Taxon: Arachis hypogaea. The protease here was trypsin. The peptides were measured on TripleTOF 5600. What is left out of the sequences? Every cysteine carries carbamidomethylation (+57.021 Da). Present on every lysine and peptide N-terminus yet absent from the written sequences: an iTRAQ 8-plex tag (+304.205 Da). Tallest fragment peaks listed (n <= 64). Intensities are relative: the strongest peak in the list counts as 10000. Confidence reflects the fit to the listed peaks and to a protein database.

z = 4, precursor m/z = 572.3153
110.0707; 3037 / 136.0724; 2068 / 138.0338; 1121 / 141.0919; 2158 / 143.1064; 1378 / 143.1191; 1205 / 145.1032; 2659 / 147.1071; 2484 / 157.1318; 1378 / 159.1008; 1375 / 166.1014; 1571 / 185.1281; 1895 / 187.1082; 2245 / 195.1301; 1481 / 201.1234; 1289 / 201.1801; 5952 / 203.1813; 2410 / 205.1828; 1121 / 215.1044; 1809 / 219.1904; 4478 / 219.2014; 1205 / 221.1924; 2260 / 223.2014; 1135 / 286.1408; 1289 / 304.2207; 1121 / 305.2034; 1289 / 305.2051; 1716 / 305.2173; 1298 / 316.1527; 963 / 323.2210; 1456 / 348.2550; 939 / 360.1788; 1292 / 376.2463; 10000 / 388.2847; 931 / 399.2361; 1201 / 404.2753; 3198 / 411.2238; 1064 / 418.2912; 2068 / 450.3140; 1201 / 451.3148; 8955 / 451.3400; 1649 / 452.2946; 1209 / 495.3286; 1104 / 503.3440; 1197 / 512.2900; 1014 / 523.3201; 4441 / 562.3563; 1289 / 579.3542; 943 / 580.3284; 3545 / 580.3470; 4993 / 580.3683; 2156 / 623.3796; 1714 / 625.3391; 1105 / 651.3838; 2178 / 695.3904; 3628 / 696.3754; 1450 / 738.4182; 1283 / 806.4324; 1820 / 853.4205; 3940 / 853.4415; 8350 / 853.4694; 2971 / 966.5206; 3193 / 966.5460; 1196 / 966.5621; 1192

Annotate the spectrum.
  451.3148 y_1
  580.3683 y_2
  695.3904 y_3
  376.2463 b_1
  523.3201 b_2
  580.3470 b_3
  651.3838 b_4
  738.4182 b_5
  853.4415 b_6
  966.5206 b_7
  562.3563 y_2-H2O
  806.4324 y_4-NH3
  348.2550 a_1
  495.3286 a_2
  286.1408 int(AVD)
  316.1527 int(SDI)

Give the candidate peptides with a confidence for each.
AFGASDIIAVDVQDEK (99%)

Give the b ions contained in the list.
b1, b2, b3, b4, b5, b6 and b7.

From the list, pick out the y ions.
y1, y2 and y3.

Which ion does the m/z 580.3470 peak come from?
You are looking at b_3 at m/z 580.3470, which corresponds to the first 3 residues (AFG), charge 1+.